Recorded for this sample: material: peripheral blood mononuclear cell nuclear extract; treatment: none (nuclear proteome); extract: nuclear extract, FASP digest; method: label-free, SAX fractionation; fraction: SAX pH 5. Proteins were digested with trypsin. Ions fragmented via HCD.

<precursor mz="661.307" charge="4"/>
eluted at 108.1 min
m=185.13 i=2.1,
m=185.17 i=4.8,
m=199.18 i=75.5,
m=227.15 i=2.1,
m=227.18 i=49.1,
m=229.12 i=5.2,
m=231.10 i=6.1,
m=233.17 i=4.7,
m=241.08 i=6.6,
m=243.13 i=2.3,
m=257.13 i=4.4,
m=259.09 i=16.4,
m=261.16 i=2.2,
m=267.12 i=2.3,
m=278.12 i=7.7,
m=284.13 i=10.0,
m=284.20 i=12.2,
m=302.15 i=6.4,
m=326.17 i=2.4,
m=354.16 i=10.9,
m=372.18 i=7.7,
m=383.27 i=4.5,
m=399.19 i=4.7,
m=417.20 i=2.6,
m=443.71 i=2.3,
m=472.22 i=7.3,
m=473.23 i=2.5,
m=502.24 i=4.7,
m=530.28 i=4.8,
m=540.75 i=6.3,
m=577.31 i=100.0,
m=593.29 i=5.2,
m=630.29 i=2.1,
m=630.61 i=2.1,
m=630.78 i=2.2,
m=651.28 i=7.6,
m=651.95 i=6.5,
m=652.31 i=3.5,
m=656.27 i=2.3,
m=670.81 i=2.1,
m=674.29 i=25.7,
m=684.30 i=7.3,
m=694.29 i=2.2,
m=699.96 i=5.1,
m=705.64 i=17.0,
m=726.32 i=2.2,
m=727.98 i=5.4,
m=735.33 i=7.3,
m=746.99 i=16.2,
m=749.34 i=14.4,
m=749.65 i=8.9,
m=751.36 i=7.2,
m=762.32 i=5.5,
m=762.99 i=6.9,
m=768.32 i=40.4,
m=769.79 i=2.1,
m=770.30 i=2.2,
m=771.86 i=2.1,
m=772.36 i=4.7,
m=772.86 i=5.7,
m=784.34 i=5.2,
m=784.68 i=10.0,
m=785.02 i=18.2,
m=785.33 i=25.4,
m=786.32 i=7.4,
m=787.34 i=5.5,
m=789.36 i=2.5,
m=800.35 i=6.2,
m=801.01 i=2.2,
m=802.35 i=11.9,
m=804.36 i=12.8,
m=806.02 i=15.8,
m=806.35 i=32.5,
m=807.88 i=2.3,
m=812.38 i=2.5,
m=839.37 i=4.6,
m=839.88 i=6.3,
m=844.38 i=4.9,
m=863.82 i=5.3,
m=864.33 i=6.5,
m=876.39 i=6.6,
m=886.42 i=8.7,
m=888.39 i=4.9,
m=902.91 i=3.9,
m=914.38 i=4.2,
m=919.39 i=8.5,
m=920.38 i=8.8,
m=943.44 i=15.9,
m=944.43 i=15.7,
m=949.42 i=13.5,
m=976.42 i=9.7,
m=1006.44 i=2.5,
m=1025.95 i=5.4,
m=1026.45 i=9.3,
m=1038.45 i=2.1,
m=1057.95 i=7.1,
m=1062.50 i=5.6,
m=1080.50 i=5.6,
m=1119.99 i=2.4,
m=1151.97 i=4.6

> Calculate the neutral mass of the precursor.
Using (m/z − 1.00728) × 4, the mass is 2641.199 Da.

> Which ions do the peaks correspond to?
y5: 577.31
y8 +HGD: 886.42
y8^2+: 443.71
y9 +G: 943.44
y9^2+: 472.22
y10 +H: 1080.50
y10^2+: 540.75
y12^2+ +M(ox)L: 670.81
y13^2+ +E: 735.33
y15^2+ +AH: 839.37
y16^2+ +C(cam): 919.39
y17^2+ +N: 976.42
y17^3+: 651.28
y18^2+ +Y: 1057.95
y18^3+: 705.64
y20^2+ +GM: 1151.97
y20^3+: 768.32
y21^3+ +I: 806.02
b2 +IL: 227.18
y10-H2O: 1062.50
y13-H2O^2+: 726.32
y18-CH4SO^2+: 1025.95
y20-CH4SO^2+: 1119.99
b13-H2O^2+: 772.86
a2: 199.18
int YN: 278.12
int LIG: 284.20
int IGM: 302.15
y21^3+ isotope: 806.35
y15^2+ isotope: 839.88
y18-CH4SO^2+ isotope: 1026.45

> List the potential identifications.
ILIGMYNC(cam)AHEM(ox)LHGHGDPSFAR [99%]

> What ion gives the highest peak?
Ion: y5. m/z: 577.31. Corresponds to the last 5 residues (PSFAR), charge 1+.

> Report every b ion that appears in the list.
b2.

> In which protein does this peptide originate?
Nck-associated protein 1-like (NCKAP1L, P55160), residues 153 to 175.